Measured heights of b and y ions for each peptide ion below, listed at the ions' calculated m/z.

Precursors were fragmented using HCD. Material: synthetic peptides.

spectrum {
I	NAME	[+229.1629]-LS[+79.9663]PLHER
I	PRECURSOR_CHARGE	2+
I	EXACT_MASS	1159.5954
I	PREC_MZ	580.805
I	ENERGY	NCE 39
|mass/charge|I|Annotation|
|:-:|:-:|:-:|
|175.119|999|y1+|
|304.162|180|y2+|
|343.254|310|b1+|
|429.228|50|b5++|
|441.220|150|y3+|
|510.253|60|b2+|
|651.357|809|y5+|
|720.389|260|b4+|
}

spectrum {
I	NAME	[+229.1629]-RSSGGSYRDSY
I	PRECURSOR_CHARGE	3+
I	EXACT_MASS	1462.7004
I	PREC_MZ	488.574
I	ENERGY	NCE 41
|mass/charge|I|Annotation|
|:-:|:-:|:-:|
|182.081|966|y1+|
|193.639|540|b1++|
|237.155|246|b2++|
|269.113|279|y2+|
|337.693|229|b5++|
|381.209|999|b6++|
|462.740|606|b7++|
|540.241|802|y4+|
|540.791|115|b8++|
|674.378|115|b5+|
|703.305|753|y5+|
|761.410|475|b6+|
|790.337|622|y6+|
|847.358|573|y7+|
|904.380|704|y8+|
|924.474|213|b7+|
|991.412|279|y9+|
|1078.444|508|y10+|
}

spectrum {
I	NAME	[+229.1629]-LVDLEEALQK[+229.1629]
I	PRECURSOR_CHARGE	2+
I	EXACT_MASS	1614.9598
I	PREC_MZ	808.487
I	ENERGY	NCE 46
|mass/charge|I|Annotation|
|:-:|:-:|:-:|
|343.254|649|b1+|
|376.276|270|y1+|
|442.323|230|b2+|
|504.334|180|y2+|
|557.350|999|b3+|
|617.418|80|y3+|
|670.434|180|b4+|
|688.456|70|y4+|
|799.476|290|b5+|
|817.498|40|y5+|
|928.519|280|b6+|
|946.541|20|y6+|
|999.556|100|b7+|
|1059.625|20|y7+|
|1112.640|10|b8+|
}

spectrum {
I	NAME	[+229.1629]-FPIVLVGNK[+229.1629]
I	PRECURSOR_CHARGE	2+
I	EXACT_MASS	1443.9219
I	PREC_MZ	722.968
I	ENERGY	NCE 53
|mass/charge|I|Annotation|
|:-:|:-:|:-:|
|376.276|290|y1+|
|377.239|999|b1+|
|474.291|300|b2+|
|490.319|80|y2+|
|547.340|260|y3+|
|587.375|280|b3+|
|646.409|110|y4+|
|686.444|110|b4+|
|759.493|40|y5+|
|858.561|20|y6+|
}

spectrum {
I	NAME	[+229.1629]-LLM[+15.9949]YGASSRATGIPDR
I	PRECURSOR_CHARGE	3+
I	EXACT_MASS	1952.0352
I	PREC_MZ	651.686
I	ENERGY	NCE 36
|mass/charge|I|Annotation|
|:-:|:-:|:-:|
|175.119|999|y1+|
|343.254|240|b1+|
|387.199|140|y3+|
|443.249|30|y8++|
|456.338|130|b2+|
|486.765|50|y9++|
|500.283|20|y4+|
|557.304|120|y5+|
|594.310|60|y12++|
|603.374|80|b3+|
|612.834|30|b9++|
|658.352|120|y6+|
|675.842|100|y13++|
|727.387|80|b12++|
|729.389|190|y7+|
|783.929|110|b13++|
|805.901|40|y15++|
|823.459|50|b5+|
|889.969|200|b15++|
|894.496|40|b6+|
|981.528|20|b7+|
}

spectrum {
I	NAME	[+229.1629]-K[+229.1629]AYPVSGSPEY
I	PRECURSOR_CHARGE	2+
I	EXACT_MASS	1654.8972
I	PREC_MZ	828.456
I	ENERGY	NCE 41
|mass/charge|I|Annotation|
|:-:|:-:|:-:|
|182.081|152|y1+|
|311.124|102|y2+|
|408.177|457|y3+|
|495.209|34|y4+|
|509.328|491|b5++|
|552.845|339|b6++|
|581.355|288|b7++|
|587.428|999|b1+|
|624.871|102|b8++|
|658.465|677|b2+|
|821.529|643|b3+|
|918.581|51|b4+|
|1017.650|85|b5+|
|1104.682|51|b6+|
|1161.703|68|b7+|
|1248.735|51|b8+|
}

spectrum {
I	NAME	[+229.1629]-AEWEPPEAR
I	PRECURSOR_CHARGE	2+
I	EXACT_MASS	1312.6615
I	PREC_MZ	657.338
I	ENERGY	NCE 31
|mass/charge|I|Annotation|
|:-:|:-:|:-:|
|175.119|140|y1+|
|246.156|539|y2+|
|301.207|90|b1+|
|430.250|190|b2+|
|569.304|879|y5+|
|616.329|130|b3+|
|698.347|40|y6+|
|745.372|999|b4+|
|842.425|50|b5+|
|884.426|130|y7+|
|1013.469|110|y8+|
|1068.520|360|b7+|
|1139.557|80|b8+|
}

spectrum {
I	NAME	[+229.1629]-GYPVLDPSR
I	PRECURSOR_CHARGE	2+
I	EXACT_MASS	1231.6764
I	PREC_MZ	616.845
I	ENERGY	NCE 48
|mass/charge|I|Annotation|
|:-:|:-:|:-:|
|175.119|699|y1+|
|262.151|60|y2+|
|287.192|490|b1+|
|359.204|999|y3+|
|450.255|410|b2+|
|547.308|50|b3+|
|646.376|90|b4+|
|874.487|20|b6+|
}

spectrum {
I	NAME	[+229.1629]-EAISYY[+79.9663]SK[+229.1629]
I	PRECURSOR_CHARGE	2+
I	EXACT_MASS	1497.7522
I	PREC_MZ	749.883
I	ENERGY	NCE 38
|mass/charge|I|Annotation|
|:-:|:-:|:-:|
|359.213|729|b1+|
|376.276|280|y1+|
|430.250|999|b2+|
|463.308|290|y2+|
|543.334|749|b3+|
|630.366|330|b4+|
|706.337|180|y3+|
|793.429|120|b5+|
|869.401|160|y4+|
|956.433|490|y5+|
|1036.459|60|b6+|
|1069.517|110|y6+|
|1123.491|50|b7+|
|1140.554|160|y7+|
}

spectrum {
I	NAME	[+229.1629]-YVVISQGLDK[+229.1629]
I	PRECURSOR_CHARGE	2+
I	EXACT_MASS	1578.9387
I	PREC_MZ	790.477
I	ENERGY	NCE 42
|mass/charge|I|Annotation|
|:-:|:-:|:-:|
|376.276|759|y1+|
|393.234|999|b1+|
|491.303|240|y2+|
|492.302|939|b2+|
|591.370|669|b3+|
|604.387|60|y3+|
|661.408|180|y4+|
|704.454|190|b4+|
|789.467|60|y5+|
|791.486|80|b5+|
|876.499|200|y6+|
|919.545|20|b6+|
|976.567|40|b7+|
|989.583|90|y7+|
|1088.651|50|y8+|
|1089.651|30|b8+|
|1187.720|30|y9+|
|1204.677|20|b9+|
}